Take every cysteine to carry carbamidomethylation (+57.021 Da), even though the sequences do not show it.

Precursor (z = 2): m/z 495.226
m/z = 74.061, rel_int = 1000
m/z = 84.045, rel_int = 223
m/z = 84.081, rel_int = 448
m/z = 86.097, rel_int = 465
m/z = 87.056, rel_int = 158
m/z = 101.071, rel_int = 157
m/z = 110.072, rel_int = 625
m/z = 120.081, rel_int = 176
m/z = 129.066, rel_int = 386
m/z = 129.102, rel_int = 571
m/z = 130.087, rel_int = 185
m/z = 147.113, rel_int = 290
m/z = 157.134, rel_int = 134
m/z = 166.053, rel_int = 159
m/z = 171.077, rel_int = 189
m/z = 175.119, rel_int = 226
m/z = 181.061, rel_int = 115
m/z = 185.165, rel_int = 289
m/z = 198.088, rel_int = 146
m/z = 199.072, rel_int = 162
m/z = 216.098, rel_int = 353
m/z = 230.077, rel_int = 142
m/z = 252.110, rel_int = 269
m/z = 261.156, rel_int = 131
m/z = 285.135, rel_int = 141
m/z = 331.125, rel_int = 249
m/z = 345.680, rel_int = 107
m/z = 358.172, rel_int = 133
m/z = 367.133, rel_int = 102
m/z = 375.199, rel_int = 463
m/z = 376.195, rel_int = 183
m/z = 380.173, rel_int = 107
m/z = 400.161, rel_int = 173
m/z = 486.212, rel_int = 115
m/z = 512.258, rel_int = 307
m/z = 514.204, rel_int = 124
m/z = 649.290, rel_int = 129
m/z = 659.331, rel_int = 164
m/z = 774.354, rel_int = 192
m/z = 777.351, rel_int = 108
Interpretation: TNDFHNNK
How sure: 99%
Formula: C41H60N14O15 | Calculated mass: 988.4363 Da | Matched intensity: 67% | Backbone bonds with an ion: 6 of 7 | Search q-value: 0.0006 | From protein: Small ribosomal subunit protein eS17 (rps-17, O01692) | Protein positions: 25-32 | Species: Caenorhabditis elegans | Observed mass: 988.437 Da | Order not fixed by the main ion series: T1-N2
Fragment annotation: {"74.06": "a1+", "110.07": "imm H", "129.10": "y1-H2O+", "375.20": "y3+", "84.08": "imm K-NH3", "216.10": "b2+", "512.26": "y4+", "147.11": "y1+", "252.11": "internal HN", "331.13": "b3+", "774.35": "y6+", "130.09": "y1-NH3+", "120.08": "imm F", "400.16": "internal DFH", "659.33": "y5+", "199.07": "b2-NH3+", "87.06": "imm N", "198.09": "b2-H2O+", "230.08": "internal ND", "285.14": "internal FH", "358.17": "y3-NH3+", "261.16": "y2+", "514.20": "internal NDFH"}

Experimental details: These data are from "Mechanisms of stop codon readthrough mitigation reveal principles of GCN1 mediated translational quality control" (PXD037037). The study's record names Caenorhabditis elegans and Homo sapiens. Enzymatic digestion was performed using trypsin. Instrument and fragmentation method: Q Exactive HF, HCD.